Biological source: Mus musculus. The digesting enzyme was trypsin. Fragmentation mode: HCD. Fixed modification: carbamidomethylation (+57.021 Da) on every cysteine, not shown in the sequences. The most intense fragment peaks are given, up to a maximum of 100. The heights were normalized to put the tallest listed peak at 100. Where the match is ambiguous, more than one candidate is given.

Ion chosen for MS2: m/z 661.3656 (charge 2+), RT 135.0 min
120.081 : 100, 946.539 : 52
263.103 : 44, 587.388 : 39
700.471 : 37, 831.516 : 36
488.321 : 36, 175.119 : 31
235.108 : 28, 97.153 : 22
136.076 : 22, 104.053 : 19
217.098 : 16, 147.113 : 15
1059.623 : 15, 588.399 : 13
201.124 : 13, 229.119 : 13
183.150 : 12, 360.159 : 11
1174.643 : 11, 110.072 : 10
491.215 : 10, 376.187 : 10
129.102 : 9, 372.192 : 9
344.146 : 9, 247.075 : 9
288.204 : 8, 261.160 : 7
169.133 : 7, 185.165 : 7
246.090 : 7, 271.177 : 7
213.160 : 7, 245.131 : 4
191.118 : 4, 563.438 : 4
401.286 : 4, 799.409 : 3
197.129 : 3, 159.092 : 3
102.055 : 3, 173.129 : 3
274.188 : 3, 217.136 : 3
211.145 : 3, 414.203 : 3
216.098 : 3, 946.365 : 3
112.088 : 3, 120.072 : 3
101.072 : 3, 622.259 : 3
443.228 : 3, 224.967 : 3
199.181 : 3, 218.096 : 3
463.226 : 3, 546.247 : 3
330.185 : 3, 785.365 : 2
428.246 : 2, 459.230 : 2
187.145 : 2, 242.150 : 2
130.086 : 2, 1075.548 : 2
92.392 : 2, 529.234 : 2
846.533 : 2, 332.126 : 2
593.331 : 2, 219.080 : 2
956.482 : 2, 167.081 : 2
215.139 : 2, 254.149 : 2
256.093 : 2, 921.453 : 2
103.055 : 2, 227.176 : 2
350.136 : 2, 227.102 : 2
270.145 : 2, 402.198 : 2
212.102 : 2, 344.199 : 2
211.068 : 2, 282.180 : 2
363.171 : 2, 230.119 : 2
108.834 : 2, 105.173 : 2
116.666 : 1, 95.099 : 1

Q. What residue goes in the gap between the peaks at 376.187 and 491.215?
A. The separation is 115.028, consistent with aspartate (D) at residue mass 115.027.

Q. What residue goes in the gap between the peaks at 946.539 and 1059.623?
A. Gap 113.084: leucine or isoleucine (L/I), residue mass 113.084.

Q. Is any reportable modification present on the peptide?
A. Modifications to report: none.

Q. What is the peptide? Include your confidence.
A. FDIDMLVSLLR
Confidence: secure

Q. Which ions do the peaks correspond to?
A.
imm F: 120.08
y8: 946.54
b2: 263.10
y5: 587.39
y6: 700.47
y7: 831.52
y4: 488.32
y1: 175.12
a2: 235.11
imm M: 104.05
y9: 1059.62
internal-SL: 201.12
internal-DI: 229.12
internal-IDM: 360.16
y10: 1174.64
b4: 491.22
b3: 376.19
internal-DID: 344.15
internal-DM: 247.08
y2: 288.20
internal-LV-CO: 185.17
y2-NH3: 271.18
internal-LV: 213.16
internal-ML: 245.13
y3: 401.29
internal-SL-CO: 173.13
internal-ML-CO: 217.14
imm R-NH3: 112.09
b5: 622.26
internal-LL-CO: 199.18
internal-DMLV: 459.23
internal-DM-CO: 219.08
internal-LL: 227.18
internal-MLV: 344.20

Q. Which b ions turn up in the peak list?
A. b2, b3, b4 and b5.

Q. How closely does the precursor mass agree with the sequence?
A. The calculated m/z comes out at 661.3629, for an error of +4.1 ppm.

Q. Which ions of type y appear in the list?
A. y1, y2, y3, y4, y5, y6, y7, y8, y9 and y10.

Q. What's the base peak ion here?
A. Identity of m/z 120.081: imm F - the immonium ion of phenylalanine.